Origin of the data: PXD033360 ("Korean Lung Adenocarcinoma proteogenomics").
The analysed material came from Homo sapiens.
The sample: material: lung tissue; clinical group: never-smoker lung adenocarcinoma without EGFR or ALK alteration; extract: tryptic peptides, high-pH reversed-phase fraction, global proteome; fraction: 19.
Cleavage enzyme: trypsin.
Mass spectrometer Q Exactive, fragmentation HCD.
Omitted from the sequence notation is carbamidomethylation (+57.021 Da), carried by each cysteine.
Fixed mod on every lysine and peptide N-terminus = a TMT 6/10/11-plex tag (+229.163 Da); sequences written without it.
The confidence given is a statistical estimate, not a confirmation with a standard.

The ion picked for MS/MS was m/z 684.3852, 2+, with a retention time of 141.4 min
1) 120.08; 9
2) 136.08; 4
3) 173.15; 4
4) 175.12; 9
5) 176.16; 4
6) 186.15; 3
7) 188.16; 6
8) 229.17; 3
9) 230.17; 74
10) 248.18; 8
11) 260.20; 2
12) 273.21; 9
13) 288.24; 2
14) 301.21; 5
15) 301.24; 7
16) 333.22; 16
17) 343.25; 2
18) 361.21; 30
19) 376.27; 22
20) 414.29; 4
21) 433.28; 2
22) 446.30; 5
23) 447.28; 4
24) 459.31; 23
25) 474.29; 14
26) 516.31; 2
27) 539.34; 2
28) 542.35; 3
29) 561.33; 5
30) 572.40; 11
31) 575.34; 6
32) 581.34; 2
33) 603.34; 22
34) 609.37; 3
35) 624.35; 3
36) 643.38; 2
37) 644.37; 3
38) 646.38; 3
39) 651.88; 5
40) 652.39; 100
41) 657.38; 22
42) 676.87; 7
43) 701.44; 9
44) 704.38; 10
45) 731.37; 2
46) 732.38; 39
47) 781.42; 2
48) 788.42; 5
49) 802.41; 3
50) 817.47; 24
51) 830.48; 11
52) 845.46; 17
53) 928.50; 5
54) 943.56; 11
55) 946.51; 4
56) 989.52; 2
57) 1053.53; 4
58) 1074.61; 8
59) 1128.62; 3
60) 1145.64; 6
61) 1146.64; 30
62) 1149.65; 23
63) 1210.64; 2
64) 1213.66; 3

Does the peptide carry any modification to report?
Yes (oxidation on M6).

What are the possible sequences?
  MLEEIM[+15.9949]K, probability 0.99

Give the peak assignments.
m/z 376.27: y1
m/z 361.21: b1
m/z 474.29: b2
m/z 603.34: b3
m/z 732.38: b4
m/z 845.46: b5
m/z 459.31: y2-CH4SO
m/z 572.40: y3-CH4SO
m/z 701.44: y4-CH4SO
m/z 830.48: y5-CH4SO
m/z 943.56: y6-CH4SO
m/z 928.50: b6-CH4SO
m/z 333.22: a1
m/z 446.30: a2
m/z 575.34: a3
m/z 704.38: a4
m/z 817.47: a5
m/z 652.39: p-CH4SO 2+
m/z 230.17: cleaved tag

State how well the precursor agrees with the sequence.
Theoretical m/z = 684.3876, thus error = -3.5 ppm.

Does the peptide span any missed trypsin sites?
No.

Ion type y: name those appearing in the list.
y1.